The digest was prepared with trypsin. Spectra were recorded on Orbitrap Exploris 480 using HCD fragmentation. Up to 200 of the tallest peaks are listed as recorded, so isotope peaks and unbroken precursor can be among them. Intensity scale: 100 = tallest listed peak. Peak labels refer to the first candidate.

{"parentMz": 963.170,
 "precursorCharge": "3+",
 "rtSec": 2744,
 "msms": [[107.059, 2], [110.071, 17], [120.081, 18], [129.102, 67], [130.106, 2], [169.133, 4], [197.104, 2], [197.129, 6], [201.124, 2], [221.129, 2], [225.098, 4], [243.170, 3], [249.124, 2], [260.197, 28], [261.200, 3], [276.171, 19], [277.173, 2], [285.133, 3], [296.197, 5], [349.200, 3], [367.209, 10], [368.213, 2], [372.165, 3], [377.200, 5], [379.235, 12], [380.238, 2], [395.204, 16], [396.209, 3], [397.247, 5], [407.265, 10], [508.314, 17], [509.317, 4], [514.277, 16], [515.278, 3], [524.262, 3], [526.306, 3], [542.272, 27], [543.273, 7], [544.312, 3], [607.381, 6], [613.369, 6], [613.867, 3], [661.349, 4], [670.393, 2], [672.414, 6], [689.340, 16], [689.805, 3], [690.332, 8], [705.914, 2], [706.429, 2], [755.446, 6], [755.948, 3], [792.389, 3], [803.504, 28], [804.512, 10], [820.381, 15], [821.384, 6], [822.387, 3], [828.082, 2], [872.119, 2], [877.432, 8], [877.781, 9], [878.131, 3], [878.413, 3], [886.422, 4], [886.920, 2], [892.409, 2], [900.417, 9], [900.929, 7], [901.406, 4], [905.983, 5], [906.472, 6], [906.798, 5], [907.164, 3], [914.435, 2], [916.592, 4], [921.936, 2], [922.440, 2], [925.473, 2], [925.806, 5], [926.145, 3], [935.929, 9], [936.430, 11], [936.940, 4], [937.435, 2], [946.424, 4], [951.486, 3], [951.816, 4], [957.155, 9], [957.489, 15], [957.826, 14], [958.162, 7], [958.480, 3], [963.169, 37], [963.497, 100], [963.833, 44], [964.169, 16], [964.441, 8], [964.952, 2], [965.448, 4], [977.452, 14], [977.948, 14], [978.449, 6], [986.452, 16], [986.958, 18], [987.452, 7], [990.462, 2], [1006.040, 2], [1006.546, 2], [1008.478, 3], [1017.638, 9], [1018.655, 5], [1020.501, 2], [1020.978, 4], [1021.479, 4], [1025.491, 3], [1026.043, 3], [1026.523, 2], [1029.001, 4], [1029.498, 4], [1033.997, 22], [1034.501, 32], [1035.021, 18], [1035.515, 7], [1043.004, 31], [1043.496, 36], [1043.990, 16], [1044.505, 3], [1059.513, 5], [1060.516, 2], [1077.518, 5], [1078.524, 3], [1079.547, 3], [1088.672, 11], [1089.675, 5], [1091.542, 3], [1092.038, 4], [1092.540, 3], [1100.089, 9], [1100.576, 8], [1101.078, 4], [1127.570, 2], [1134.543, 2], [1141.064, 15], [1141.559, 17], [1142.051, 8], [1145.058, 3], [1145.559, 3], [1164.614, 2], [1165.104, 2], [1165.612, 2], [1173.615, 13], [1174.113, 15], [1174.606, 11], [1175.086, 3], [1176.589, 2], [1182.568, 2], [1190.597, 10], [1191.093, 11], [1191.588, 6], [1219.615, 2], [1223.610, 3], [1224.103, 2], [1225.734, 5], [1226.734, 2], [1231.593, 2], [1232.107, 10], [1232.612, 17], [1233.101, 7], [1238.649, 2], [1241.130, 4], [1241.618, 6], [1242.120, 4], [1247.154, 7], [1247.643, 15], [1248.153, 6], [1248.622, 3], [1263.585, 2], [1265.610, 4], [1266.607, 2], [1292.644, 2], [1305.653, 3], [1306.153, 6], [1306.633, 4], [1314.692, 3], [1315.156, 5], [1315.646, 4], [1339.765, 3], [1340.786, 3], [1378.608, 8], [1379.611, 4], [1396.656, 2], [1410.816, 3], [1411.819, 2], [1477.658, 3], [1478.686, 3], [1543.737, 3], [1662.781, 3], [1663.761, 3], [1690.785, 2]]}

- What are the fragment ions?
  260.197 (y2), 407.265 (y3), 508.314 (y4), 607.381 (y5), 803.504 (y7), 916.592 (y8), 1017.638 (y9), 1088.672 (y10), 1225.734 (y11), 613.369 (y11(2+)), 1339.765 (y12), 670.393 (y12(2+)), 1410.816 (y13), 705.914 (y13(2+)), 755.446 (y14(2+)), 905.983 (y17(2+)), 1006.040 (y19(2+)), 1100.089 (y21(2+)), 1173.615 (y22(2+)), 1247.154 (y23(2+)), 395.204 (b4), 542.272 (b5), 689.340 (b6), 820.381 (b7), 1077.518 (b10), 1134.543 (b11), 1263.585 (b12), 1378.608 (b13), 689.805 (b13(2+)), 1477.658 (b14), 1662.781 (b16), 900.417 (b17(2+)), 935.929 (b18(2+)), 986.452 (b19(2+)), 1043.004 (b20(2+)), 1091.542 (b21(2+)), 1141.064 (b22(2+)), 1190.597 (b23(2+)), 1241.130 (b24(2+)), 243.170 (y2-NH3), 1026.043 (y20-NH3(2+)), 1164.614 (y22-H2O(2+)), 1238.649 (y23-NH3(2+)), 377.200 (b4-H2O), 524.262 (b5-H2O), 946.424 (b9-H2O), 1059.513 (b10-H2O), 977.452 (b19-H2O(2+)), 1033.997 (b20-H2O(2+)), 1034.501 (b20-NH3(2+)), 1232.107 (b24-H2O(2+)), 1305.653 (b25-H2O(2+)), 1306.153 (b25-NH3(2+)), 367.209 (a4), 514.277 (a5), 661.349 (a6), 792.389 (a7), 957.155 (parent-H2O(3+)), 963.169 (parent(3+)), 169.133 (internal-PV-CO), 197.104 (internal-SH-CO), 197.129 (internal-PV), 201.124 (internal-LS), 221.129 (internal-TF-CO), 225.098 (internal-SH), 249.124 (internal-TF), 276.171 (internal-FK), 285.133 (internal-HF), 296.197 (internal-PVV), 372.165 (internal-SHF), 397.247 (internal-PVVT), 544.312 (internal-PVVTF), 110.071 (immonium H), 120.081 (immonium F), 261.200 (y2 13C), 277.173 (internal-FK 13C), 368.213 (a4 13C), 396.209 (b4 13C), 509.317 (y4 13C), 515.278 (a5 13C), 543.273 (b5 13C), 613.867 (y11(2+) 13C), 755.948 (y14(2+) 13C), 804.512 (y7 13C), 821.384 (b7 13C), 822.387 (b7 13C2), 936.430 (b18(2+) 13C), 936.940 (b18(2+) 13C2), 937.435 (b18(2+) 13C3), 957.489 (parent-H2O(3+) 13C), 957.826 (parent-H2O(3+) 13C2), 958.162 (parent-H2O(3+) 13C3), 963.497 (parent(3+) 13C), 963.833 (parent(3+) 13C2), 964.169 (parent(3+) 13C3), 977.948 (b19-H2O(2+) 13C), 978.449 (b19-H2O(2+) 13C2), 986.958 (b19(2+) 13C), 987.452 (b19(2+) 13C2), 1006.546 (y19(2+) 13C), 1043.496 (b20(2+) 13C), 1043.990 (b20(2+) 13C2), 1060.516 (b10-H2O 13C), 1078.524 (b10 13C), 1089.675 (y10 13C), 1092.038 (b21(2+) 13C), 1092.540 (b21(2+) 13C2), 1141.559 (b22(2+) 13C), 1142.051 (b22(2+) 13C2), 1174.113 (y22(2+) 13C), 1174.606 (y22(2+) 13C2), 1191.093 (b23(2+) 13C), 1191.588 (b23(2+) 13C2), 1226.734 (y11 13C), 1232.612 (b24-H2O(2+) 13C), 1379.611 (b13 13C), 1411.819 (y13 13C)

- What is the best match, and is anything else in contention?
  #1 GLSHFFMGSIGEDVANHATIPVVTFKI - almost certain

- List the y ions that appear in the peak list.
  y2, y3, y4, y5, y7, y8, y9, y10, y11, y12, y13, y14, y17, y19, y21, y22 and y23.